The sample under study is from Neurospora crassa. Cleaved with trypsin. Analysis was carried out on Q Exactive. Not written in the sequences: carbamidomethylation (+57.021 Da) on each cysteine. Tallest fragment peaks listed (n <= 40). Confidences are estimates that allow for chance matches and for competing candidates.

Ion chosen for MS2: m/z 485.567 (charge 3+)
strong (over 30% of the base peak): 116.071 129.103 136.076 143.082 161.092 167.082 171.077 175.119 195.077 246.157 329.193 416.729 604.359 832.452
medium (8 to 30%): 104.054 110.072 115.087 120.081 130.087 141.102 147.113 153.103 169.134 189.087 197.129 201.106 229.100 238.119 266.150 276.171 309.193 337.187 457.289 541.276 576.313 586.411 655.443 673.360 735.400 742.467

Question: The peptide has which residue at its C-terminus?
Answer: It is arginine (R).

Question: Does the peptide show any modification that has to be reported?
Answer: Yes. On the peptide: phosphorylation on S4.

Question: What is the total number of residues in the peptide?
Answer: It has 13 residues.

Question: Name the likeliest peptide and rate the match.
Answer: STAS(ph)PVPMFKPGR
Confidence: 90%

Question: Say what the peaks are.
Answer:
- imm. M, 104.054
- imm. F, 120.081
- a2, 161.092
- b2-H2O, 171.077
- y1, 175.119
- b2, 189.087
- y3, 329.193
- y7++, 416.729
- y4, 457.289
- y5, 604.359
- y6, 735.400
- y7, 832.452